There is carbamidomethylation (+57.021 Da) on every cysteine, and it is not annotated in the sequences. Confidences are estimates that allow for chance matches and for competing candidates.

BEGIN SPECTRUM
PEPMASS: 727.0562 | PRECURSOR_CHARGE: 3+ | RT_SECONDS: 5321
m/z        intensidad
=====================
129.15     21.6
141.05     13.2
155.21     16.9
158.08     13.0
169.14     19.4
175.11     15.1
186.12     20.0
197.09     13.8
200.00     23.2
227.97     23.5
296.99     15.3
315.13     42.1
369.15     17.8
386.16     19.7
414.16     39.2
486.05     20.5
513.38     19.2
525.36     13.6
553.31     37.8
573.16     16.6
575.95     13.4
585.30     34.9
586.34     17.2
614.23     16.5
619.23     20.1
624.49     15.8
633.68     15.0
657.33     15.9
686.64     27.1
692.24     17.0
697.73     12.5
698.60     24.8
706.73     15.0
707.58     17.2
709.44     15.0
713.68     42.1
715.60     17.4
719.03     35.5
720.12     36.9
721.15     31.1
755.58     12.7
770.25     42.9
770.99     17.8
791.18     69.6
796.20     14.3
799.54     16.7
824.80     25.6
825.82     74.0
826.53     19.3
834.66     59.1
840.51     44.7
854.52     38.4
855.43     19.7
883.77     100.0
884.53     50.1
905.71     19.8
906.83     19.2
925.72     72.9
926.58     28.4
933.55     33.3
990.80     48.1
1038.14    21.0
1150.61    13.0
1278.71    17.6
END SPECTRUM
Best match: AGADVVQIFESHAGVLPALER, probability 99%
PTMs: none | Source protein: Uroporphyrinogen decarboxylase (hemE, A0AAX3WLZ1) | Protein positions: 207-227 | Observed mass: 2178.147 Da | Residues the ladder does not order: A1-G2, E10-H12, V15-L16, P17-E20
Matched peaks: 129.15: b2 | 158.08: y1-NH3 or b4²⁺ | 175.11: y1 | 200.00: b3 | 315.13: b4 | 386.16: a5 | 414.16: b5 | 513.38: b6 | 585.30: y5 | 586.34: y5 iso1 | 692.24: b14²⁺ | 713.68: y13²⁺ | 770.25: y14²⁺ | 854.52: y8 | 855.43: y8 iso1 | 883.77: y16²⁺ | 925.72: y9 | 926.58: y9 iso1 | 990.80: y18²⁺ | 1278.71: y12

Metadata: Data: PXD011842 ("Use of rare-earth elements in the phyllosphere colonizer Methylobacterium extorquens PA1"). Taxon: Methylorubrum extorquens PA1. For digestion, trypsin was used. Spectra were recorded on Orbitrap Fusion using HCD fragmentation. Fragment masses are of low resolution, good to about 0.5 m/z.